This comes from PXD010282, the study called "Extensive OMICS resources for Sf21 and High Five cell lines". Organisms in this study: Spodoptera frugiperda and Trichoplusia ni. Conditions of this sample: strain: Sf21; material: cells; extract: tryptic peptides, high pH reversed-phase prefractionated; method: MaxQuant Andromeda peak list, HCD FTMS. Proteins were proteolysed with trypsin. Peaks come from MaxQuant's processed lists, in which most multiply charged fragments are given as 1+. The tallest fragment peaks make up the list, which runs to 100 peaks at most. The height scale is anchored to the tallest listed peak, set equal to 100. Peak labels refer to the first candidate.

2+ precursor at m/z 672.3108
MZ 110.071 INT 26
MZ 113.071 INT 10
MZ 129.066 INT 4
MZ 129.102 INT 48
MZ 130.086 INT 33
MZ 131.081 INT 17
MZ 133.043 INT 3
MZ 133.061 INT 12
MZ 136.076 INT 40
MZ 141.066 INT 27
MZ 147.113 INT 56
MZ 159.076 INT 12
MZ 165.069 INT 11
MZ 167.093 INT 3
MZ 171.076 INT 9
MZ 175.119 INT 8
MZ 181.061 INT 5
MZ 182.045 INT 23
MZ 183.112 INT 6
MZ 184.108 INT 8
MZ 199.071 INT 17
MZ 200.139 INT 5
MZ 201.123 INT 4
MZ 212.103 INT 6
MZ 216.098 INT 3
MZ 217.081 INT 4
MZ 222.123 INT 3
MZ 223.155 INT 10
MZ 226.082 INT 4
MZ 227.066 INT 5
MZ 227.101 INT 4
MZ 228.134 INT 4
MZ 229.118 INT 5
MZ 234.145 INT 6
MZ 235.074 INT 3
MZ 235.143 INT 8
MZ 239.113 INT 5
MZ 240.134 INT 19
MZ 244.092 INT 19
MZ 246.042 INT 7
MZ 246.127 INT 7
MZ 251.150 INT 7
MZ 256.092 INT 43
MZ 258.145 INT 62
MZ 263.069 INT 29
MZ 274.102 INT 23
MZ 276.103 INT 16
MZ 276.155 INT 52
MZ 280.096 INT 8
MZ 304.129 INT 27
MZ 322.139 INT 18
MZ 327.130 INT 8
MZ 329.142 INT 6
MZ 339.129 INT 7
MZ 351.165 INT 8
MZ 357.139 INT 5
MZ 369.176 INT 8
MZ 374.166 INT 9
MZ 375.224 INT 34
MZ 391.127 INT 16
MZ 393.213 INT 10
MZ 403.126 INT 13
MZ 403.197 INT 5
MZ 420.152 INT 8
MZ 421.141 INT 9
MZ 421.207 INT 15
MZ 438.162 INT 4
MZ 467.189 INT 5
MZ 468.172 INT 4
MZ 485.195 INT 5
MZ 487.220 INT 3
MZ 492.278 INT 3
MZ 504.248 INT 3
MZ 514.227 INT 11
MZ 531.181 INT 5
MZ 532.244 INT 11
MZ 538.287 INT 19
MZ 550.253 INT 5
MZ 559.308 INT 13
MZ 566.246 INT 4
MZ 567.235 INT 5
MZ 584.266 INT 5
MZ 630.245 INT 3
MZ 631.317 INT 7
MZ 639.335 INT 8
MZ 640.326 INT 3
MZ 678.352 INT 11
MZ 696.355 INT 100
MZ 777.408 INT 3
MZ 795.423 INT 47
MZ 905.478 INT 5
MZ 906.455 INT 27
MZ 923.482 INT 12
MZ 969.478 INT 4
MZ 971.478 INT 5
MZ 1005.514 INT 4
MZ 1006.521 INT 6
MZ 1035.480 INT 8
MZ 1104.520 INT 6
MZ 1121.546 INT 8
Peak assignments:
147.113	y1
276.155	y2
375.224	y3
538.287	y4
639.335	y5
696.355	y6
795.423	y7
923.482	y8
159.076	b2
274.102	b3
421.141	b4
129.102	y1-18
130.086	y1-17
258.145	y2-18
678.352	y6-18
777.408	y7-18
905.478	y8-18
906.455	y8-17
1006.521	y9-64
1121.546	y10-64
584.266	y10-18(2+)
141.066	b2-18
256.092	b3-18
357.139	b4-64
403.126	b4-18
485.195	b5-64
531.181	b5-18
131.081	a2
199.071	int(TD-18)
200.139	int(QV-28)
201.123	int(VE-28)
217.081	int(TD)
228.134	int(QV)
229.118	int(VE)
235.074	int(DM[Oxidation]-28)
263.069	int(DM[Oxidation])
276.103	int(M[Oxidation]Q)
304.129	int(GTY-18)
322.139	int(GTY)
391.127	int(DM[Oxidation]Q)
421.207	int(VGTY)
136.076	immonium Y
Top candidate: GTDM[Oxidation]QVGTYVEK
Probability correct: 0.99
Other contenders: nothing close
Calculated monoisotopic mass: 1342.6075 Da
Backbone bonds with an ion: 10 of 11
Observed mass: 1342.607 Da